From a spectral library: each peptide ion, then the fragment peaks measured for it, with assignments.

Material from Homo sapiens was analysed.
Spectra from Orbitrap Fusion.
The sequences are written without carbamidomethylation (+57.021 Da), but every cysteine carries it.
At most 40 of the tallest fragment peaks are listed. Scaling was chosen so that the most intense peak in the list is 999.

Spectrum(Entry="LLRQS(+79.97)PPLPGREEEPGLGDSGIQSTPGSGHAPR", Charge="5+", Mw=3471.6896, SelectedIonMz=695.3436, mass_to_charge=np.array([143.118, 272.171, 339.208, 343.208, 387.734, 389.701, 422.726, 440.220, 444.276, 479.267, 483.741, 525.291, 538.766, 539.260, 547.771, 569.265, 580.356, 624.322, 678.333, 681.341, 698.312, 762.363, 778.394, 792.927, 841.915, 852.385, 869.965, 879.443, 918.953, 926.500, 966.473, 975.494, 985.521, 1005.497, 1012.524, 1084.551, 1094.532, 1133.547, 1137.520, 1159.568]), height=np.array([63, 126, 201, 67, 143, 538, 64, 154, 67, 75, 68, 129, 148, 229, 95, 66, 422, 75, 65, 122, 102, 77, 999, 169, 240, 86, 230, 143, 302, 63, 313, 67, 89, 88, 76, 83, 137, 70, 66, 80]), ion=["", "y2", "b6-H3PO4^2", "y3", "b7-H3PO4^2", "y8^2", "", "y9^2", "b8-H3PO4^2", "", "y10^2", "", "y11-H2O^2", "y11-NH3^2", "y11^2", "internal PGREE", "b5-H3PO4", "y6", "b5", "y7", "internal PGREEE", "y16^2", "y8", "b14-H3PO4^2", "b14^2", "", "b16-H3PO4^2", "y9", "b16^2", "b17-H3PO4^2", "y10", "b17^2", "b8", "", "b19-H3PO4^2", "b21-H3PO4^2", "y11", "b21^2", "", ""])
Probability correct: 99%